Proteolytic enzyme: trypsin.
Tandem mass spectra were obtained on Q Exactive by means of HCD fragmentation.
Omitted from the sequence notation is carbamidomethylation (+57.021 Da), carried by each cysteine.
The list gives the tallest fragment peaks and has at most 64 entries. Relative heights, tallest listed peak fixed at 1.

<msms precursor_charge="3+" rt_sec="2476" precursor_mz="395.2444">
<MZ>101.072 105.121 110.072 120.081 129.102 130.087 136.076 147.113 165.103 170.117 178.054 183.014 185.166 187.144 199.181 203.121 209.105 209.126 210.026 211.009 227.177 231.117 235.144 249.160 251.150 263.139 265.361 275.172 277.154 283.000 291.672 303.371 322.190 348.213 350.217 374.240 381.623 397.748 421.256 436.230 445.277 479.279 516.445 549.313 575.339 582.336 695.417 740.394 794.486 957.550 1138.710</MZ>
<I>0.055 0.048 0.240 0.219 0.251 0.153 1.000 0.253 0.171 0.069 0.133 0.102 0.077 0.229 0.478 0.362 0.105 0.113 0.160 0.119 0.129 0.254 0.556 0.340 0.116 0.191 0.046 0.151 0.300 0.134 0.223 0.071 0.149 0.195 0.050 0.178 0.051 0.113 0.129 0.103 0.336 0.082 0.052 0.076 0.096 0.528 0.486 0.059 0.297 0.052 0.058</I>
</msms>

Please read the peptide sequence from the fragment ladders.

In neutral form, the 3+ precursor at m/z 395.2444 has a mass of 1182.711 Da.

y ions: C-terminus first, starting mass water plus a proton (19.018):
y1 147.113: +128.095 = K
y? 275.172: +128.059 = a gap (could be Q, or A + G, in either order)
y? 374.240: +99.068 = V
y? 445.277: +71.037 = A
y? 582.336: +137.059 = H
y? 695.417: +113.081 = L/I
y? 794.486: +99.069 = V
y? 957.550: +163.064 = Y
Difference between MH+ and the last y ion: 226.17 = perhaps L/I + L/I

What the steps support is <gap 226.17>YVLHAV<gap 128.059>K; they leave the rest open. I and L are not distinguished.

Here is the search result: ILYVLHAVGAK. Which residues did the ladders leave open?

- IL: calculated 226.168, observed 226.17
- GA: calculated 128.059, observed 128.059
Total: 1182.712 Da calculated, 1182.711 Da from the precursor.

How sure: secure
Interpreted peaks:
y(1)	147.113
y(3)	275.172
y(4)	374.240
y(5)	445.277
y(6)	582.336
y(6)++	291.672
y(7)	695.417
y(7)++	348.213
y(8)	794.486
y(8)++	397.748
y(9)	957.550
y(9)++	479.279
b(2)	227.177
y(1)-H2O	129.102
y(1)-NH3	130.087
a(2)	199.181
internal HA	209.105
internal YV-CO	235.144
internal LY-CO	249.160
internal LH	251.150
internal YV	263.139
internal LY	277.154
internal LHA	322.190
internal VLH	350.217
internal VLHA	421.256
immonium H	110.072
immonium Y	136.076